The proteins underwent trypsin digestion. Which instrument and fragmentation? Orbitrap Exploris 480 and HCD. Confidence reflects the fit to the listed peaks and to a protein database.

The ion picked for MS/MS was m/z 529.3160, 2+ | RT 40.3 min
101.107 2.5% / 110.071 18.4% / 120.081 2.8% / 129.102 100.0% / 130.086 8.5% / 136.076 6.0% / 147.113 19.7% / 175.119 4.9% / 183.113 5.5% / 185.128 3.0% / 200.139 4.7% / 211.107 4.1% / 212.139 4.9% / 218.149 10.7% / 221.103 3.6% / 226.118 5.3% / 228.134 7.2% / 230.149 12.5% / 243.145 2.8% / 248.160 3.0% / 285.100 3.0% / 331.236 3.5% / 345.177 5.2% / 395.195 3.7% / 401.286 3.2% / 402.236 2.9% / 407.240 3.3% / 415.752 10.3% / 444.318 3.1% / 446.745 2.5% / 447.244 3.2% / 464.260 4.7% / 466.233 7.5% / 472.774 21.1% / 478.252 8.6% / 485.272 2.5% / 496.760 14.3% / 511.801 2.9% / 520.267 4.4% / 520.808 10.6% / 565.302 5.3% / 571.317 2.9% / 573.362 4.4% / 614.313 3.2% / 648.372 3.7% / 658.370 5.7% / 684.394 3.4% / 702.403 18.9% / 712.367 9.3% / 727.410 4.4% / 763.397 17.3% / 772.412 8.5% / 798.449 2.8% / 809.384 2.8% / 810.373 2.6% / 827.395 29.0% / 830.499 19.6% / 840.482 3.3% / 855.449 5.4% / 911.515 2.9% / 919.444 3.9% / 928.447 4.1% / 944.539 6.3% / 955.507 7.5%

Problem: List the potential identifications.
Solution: LNKEEILAK (confidence 0.99)

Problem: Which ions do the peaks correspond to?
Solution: 101.107 -> Imm-K, 129.102 -> y1-H2O, 130.086 -> y1-NH3, 147.113 -> y1, 200.139 -> a2, 211.107 -> b2-NH3, 218.149 -> y2, 228.134 -> b2, 331.236 -> y3, 407.240 -> y7-NH3^2+, 415.752 -> y7^2+, 444.318 -> y4, 464.260 -> y8-NH3^2+, 472.774 -> y8^2+, 485.272 -> b4, 520.808 -> prec-NH3^2+, 573.362 -> y5, 614.313 -> b5, 684.394 -> y6-H2O, 702.403 -> y6, 830.499 -> y7, 840.482 -> b7, 911.515 -> b8, 944.539 -> y8
Probable second peptide in the scan: TKDFVAM[Oxidation]TK (2+), giving 230.149 -> b2, 248.160 -> y2, 345.177 -> b3, 395.195 -> y3, 466.233 -> y4, 565.302 -> y5, 712.367 -> y6, 809.384 -> b7, 827.395 -> y7